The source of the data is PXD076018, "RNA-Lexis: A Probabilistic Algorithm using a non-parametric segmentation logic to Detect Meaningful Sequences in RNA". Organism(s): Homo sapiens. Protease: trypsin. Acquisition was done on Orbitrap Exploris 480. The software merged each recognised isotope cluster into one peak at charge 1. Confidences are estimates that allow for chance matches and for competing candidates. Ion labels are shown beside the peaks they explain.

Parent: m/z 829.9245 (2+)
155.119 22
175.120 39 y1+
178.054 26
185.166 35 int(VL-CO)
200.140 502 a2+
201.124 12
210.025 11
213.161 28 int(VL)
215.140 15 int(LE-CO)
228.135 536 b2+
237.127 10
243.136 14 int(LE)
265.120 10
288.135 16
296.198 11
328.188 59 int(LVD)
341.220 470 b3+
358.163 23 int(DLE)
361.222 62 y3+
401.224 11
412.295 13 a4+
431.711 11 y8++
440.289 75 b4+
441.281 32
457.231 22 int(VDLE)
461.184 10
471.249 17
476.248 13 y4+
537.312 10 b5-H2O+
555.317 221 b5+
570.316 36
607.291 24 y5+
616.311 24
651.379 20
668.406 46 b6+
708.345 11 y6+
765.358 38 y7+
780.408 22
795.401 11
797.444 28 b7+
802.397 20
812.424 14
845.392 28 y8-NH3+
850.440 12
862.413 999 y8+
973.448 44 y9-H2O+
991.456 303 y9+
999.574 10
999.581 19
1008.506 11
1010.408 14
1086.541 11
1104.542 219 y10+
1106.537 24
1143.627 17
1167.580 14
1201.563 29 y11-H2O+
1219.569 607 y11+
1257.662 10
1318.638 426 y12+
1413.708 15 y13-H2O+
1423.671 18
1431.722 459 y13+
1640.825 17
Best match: [Carbamidomethyl]-AVLVDLEPGTMDSVR, probability 65%
Precursor neutral mass: 1657.834 Da